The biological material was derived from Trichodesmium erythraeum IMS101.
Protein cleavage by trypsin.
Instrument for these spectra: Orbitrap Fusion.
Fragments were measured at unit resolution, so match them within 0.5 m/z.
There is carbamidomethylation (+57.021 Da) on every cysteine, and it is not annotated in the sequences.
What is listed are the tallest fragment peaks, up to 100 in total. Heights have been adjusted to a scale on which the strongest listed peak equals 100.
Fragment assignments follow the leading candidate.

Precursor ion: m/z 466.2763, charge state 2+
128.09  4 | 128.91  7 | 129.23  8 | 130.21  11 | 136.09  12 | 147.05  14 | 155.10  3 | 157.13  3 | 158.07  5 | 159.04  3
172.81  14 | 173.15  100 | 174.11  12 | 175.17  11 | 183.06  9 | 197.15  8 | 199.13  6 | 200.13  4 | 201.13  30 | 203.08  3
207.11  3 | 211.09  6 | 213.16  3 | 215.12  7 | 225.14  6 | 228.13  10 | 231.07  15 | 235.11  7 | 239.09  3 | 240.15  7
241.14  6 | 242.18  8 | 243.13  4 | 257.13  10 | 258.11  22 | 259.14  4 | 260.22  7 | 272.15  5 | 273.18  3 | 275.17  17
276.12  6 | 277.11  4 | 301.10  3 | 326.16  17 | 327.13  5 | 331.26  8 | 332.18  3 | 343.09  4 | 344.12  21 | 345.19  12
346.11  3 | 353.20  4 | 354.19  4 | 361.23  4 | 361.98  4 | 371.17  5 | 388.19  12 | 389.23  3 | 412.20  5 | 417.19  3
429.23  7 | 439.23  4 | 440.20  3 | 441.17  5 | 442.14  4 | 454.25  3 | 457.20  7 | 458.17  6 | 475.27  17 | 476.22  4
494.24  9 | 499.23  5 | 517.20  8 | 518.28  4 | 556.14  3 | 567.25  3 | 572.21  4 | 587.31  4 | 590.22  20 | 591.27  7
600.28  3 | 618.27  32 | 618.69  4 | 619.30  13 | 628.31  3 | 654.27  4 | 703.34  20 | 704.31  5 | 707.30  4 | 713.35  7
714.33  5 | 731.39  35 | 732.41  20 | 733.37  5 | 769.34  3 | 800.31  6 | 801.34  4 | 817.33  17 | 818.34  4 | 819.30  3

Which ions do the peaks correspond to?
147.05 -> y1, 275.17 -> y2, 388.19 -> y3, 517.20 -> y4, 618.27 -> y5, 731.39 -> y6, 201.13 -> b2, 257.13 -> y2-H2O, 258.11 -> y2-NH3, 371.17 -> y3-NH3, 499.23 -> y4-H2O, 600.28 -> y5-H2O, 713.35 -> y6-H2O, 183.06 -> b2-H2O, 173.15 -> a2, 389.23 -> y3 isotope, 732.41 -> y6 isotope

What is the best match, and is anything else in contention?
SLLTEIQK
Est. probability: 85%

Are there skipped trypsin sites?
The peptide contains none.

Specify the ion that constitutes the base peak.
m/z 173.15 is due to a2, that is, the first 2 residues (SL), charge 1+, minus CO.